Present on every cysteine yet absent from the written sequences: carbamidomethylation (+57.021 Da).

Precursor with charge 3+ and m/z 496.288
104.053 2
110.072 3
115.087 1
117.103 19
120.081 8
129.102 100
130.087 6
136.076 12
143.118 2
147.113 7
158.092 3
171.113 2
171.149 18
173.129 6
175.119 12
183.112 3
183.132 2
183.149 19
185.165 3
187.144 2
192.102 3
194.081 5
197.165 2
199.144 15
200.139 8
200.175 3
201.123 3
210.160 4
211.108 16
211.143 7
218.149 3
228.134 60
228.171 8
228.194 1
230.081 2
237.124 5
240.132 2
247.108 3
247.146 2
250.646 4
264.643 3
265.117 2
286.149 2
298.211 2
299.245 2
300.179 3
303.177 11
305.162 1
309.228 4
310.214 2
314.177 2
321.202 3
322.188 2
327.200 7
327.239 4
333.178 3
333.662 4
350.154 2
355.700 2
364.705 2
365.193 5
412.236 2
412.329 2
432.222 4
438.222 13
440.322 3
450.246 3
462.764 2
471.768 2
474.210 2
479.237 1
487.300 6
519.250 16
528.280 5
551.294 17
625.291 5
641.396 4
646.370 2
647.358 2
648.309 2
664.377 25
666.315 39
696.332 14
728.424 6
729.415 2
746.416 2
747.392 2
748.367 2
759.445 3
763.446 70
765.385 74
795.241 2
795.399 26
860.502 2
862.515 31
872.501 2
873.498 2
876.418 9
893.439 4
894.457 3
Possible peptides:
1. HRPHVTLTLVGEK, fairly confident, 90%
Chemical formula: C66H111N21O18
Calculated monoisotopic mass: 1485.8416 Da
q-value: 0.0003
Protein's organism: Ectocarpus siliculosus
Measured neutral mass: 1485.842 Da
Order not shown by the fragments: H1-H4, L9-V10, G11-E12
Identified fragments: {"y_1-H2O": 129.102, "y_1": 147.113, "y_1-NH3": 130.087, "b_4": 528.280, "b_4(2+)": 264.643, "Imm-H": 110.072, "y_3": 333.178, "b_5(2+)": 314.177, "y_8": 860.502, "b_8(2+)": 471.768, "b_8-H2O(2+)": 462.764, "y_6": 646.370, "b_6-H2O(2+)": 355.700, "b_6(2+)": 364.705, "b_7-H2O(2+)": 412.236}
Another precursor seems to contribute: KVVLTQFR, charge 2, m/z 495.81; its peaks: y_1 175.119, b_2 228.171, y_2 322.188, b_3 327.239, b_4 440.322, y_3 450.246, y_4 551.294, y_5 664.377, y_6 763.446, y_7 862.515

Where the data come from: Source organism: Ectocarpus siliculosus. Proteins were cut into peptides with trypsin. The peptide ions were fragmented by HCD; the mass spectrometer was Q Exactive HF-X.